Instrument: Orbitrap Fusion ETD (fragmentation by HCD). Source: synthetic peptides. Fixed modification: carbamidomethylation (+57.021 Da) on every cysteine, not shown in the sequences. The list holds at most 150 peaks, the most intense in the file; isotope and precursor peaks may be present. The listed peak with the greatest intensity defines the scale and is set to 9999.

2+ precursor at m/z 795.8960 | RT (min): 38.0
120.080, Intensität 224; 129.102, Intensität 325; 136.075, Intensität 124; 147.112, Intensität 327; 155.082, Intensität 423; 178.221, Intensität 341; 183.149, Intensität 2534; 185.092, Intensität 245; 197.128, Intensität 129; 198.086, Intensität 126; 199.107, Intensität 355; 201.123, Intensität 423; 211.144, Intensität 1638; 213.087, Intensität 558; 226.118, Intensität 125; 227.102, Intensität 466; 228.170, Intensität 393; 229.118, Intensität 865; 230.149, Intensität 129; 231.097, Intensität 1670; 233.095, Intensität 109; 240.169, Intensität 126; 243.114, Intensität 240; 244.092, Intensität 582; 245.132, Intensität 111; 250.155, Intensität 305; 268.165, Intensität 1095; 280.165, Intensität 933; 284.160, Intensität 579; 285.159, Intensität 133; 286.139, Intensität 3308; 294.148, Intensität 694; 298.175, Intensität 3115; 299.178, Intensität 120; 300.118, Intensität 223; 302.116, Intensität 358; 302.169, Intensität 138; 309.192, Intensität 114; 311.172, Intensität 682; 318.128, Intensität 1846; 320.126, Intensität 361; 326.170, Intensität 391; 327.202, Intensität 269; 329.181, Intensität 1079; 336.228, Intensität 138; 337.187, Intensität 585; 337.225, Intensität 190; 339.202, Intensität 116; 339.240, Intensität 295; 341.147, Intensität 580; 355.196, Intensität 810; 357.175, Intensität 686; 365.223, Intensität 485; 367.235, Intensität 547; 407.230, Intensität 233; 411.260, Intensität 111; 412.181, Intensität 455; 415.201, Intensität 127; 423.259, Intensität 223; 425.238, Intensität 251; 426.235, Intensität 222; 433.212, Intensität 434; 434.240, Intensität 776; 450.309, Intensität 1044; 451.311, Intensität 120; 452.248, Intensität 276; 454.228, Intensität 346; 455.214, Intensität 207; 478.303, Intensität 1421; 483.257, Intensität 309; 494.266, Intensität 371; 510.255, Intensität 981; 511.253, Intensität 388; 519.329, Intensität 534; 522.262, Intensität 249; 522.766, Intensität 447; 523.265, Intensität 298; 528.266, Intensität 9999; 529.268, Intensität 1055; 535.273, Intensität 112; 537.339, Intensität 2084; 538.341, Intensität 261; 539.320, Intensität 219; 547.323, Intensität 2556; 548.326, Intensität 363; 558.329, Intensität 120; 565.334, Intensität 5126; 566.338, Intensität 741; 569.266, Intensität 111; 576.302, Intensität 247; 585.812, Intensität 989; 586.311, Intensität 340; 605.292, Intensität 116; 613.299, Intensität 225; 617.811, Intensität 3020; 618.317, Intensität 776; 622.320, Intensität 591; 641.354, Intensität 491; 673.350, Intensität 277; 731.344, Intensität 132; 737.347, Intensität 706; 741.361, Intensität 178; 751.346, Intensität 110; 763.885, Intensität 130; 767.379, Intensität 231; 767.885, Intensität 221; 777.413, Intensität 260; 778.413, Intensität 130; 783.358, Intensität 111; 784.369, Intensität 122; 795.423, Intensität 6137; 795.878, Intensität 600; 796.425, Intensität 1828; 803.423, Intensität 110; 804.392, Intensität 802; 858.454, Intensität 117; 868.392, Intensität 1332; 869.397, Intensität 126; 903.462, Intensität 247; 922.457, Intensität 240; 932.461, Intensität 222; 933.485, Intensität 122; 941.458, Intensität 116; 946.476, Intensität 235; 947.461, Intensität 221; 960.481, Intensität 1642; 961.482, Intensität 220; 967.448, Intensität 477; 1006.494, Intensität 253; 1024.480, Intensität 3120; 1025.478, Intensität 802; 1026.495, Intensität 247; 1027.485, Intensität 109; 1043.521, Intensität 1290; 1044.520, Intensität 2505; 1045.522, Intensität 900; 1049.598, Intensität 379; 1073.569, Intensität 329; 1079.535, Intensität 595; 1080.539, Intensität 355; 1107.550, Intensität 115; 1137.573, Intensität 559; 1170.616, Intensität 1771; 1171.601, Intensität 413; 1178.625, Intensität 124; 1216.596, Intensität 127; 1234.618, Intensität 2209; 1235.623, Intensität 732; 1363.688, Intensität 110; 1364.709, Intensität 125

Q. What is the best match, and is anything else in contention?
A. LDGAPIGVMDQSLM(ox)K (confidence 99%)

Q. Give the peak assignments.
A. {"129.102": "y1-H2O", "147.112": "y1", "201.123": "a2", "226.118": "internal GAP", "229.118": "b2", "230.149": "y2-CH4SO", "244.092": "internal DGA", "268.165": "internal PIG", "286.139": "b3", "294.148": "y2", "329.181": "a4", "339.202": "internal GAPI", "341.147": "internal DGAP", "357.175": "b4", "367.235": "internal PIGV", "407.230": "y3", "426.235": "a5", "454.228": "b5", "494.266": "y4", "558.329": "y5-CH4SO", "585.812": "y11-CH4SO++", "586.311": "y11-CH4SO++ 13C", "605.292": "y5-NH3", "613.299": "internal PIGVMD", "617.811": "y11++", "618.317": "y11++ 13C", "622.320": "y5", "673.350": "y6-CH4SO", "737.347": "y6", "804.392": "y7-CH4SO", "868.392": "y7", "869.397": "y7 13C", "903.462": "y8-CH4SO", "960.481": "y9-CH4SO", "961.482": "y9-CH4SO 13C", "967.448": "y8", "1024.480": "y9", "1025.478": "y9 13C", "1026.495": "y9 13C2", "1027.485": "y9 13C3", "1073.569": "y10-CH4SO", "1137.573": "y10", "1170.616": "y11-CH4SO", "1171.601": "y11-CH4SO 13C", "1216.596": "y11-H2O", "1234.618": "y11", "1235.623": "y11 13C"}

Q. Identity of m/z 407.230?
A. What appears at m/z 407.230 is y3, namely the last 3 residues (LMK), charge 1+.